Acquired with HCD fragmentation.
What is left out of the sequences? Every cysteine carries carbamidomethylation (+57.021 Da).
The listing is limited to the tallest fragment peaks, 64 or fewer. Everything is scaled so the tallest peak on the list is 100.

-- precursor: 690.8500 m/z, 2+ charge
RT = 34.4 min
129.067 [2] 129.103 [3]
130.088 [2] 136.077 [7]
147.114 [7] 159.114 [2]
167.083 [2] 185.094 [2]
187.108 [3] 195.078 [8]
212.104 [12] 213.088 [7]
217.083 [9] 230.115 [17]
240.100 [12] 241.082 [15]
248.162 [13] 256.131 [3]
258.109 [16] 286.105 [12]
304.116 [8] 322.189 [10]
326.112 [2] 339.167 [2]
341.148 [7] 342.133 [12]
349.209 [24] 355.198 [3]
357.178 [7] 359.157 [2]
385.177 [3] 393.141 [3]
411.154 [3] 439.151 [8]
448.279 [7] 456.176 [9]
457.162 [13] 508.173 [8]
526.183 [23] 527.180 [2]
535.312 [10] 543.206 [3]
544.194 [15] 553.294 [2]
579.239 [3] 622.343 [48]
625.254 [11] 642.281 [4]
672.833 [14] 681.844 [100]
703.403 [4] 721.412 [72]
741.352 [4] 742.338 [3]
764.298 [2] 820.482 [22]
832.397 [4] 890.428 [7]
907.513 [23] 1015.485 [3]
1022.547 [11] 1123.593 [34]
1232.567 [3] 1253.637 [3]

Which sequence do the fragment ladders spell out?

Precursor m/z 690.8500 at 2+ works out to 1379.685 Da neutral mass.

y ions read from the C-terminal end; the starting point is water plus a proton (19.018):
y1 147.114: +128.096 = K
y2 248.162: +101.048 = T
y3 349.209: +101.047 = T
y4 448.279: +99.070 = V
y5 535.312: +87.033 = S
y6 622.343: +87.031 = S
y7 721.412: +99.069 = V
y8 820.482: +99.070 = V
y9 907.513: +87.031 = S
y10 1022.547: +115.034 = D
y11 1123.593: +101.046 = T
Interval from the last y ion to the full peptide (MH+): 257.10 = a gap that fits A + W, or C(+57.02) + P, or E + Q (order open)

b series (read from the N-terminus; start 1.007, a proton):
b2 258.109: +257.102 = a gap that fits A + W, or C(+57.02) + P, or E + Q (order open)
b3 359.157: +101.048 = T

Combined: (257.102 Da)TDSVVSSVTTK. These steps give only the mass of each gap.

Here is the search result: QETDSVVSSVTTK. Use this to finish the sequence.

The gap of 257.102 is QE, calculated 257.101.
The peptide's calculated mass is 1379.678 Da.

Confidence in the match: 99%
Labelled peaks: 129.10 (y1-H2O), 130.09 (y1-NH3), 147.11 (y1), 159.11 (internal SV-CO), 187.11 (internal SV), 217.08 (internal TD), 230.12 (a2), 240.10 (b2-H2O), 241.08 (b2-NH3), 248.16 (y2), 258.11 (b2), 286.11 (internal TDS-H2O), 304.12 (internal TDS), 341.15 (b3-H2O), 342.13 (b3-NH3), 349.21 (y3), 359.16 (b3), 448.28 (y4), 456.18 (b4-H2O), 457.16 (b4-NH3), 535.31 (y5), 543.21 (b5-H2O), 544.19 (b5-NH3), 553.29 (y11-H2O^2+), 622.34 (y6), 642.28 (b6-H2O), 681.84 (precursor-H2O^2+), 703.40 (y7-H2O), 721.41 (y7), 741.35 (b7-H2O), 742.34 (b7-NH3), 820.48 (y8), 907.51 (y9), 1022.55 (y10), 1123.59 (y11)